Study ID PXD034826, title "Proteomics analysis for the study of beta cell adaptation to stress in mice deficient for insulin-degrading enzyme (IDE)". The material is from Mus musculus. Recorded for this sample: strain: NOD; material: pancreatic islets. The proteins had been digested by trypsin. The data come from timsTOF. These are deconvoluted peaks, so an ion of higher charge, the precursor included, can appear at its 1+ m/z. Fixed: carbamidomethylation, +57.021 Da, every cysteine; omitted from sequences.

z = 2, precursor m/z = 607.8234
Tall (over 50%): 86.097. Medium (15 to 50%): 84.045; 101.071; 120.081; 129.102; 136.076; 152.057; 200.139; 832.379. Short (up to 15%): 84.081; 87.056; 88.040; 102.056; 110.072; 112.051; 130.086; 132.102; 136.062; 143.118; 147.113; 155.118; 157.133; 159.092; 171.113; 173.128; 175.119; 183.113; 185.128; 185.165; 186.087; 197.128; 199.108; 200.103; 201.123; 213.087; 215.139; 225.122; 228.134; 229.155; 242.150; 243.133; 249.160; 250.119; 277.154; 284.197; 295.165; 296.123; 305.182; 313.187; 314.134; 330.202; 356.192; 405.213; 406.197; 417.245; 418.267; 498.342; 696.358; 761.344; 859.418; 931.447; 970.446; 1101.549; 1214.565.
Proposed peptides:
1. IGIVANDDLER [0.99]
PTMs: none | Elemental formula: C51H87N15O19 | Precursor mass error: +1.6 ppm | Bond coverage: 7 of 10 | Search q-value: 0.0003 | Source protein: Neuroblastoma amplified sequence (Nbas, E9Q411) | Protein's organism: Mus musculus | Stretches of unproven order: N6-D8, L9-E10
What each peak is: imm(E-H2O) at 84.045; imm(L/I) at 86.097; imm(N) at 87.056; imm(D) at 88.040; imm(E) at 102.056; a2 at 143.118; b2 at 171.113; y1 at 175.119; b3 at 284.197; y3 at 417.245; y6 at 761.344; y7 at 832.379; y8 at 931.447; y10 at 1101.549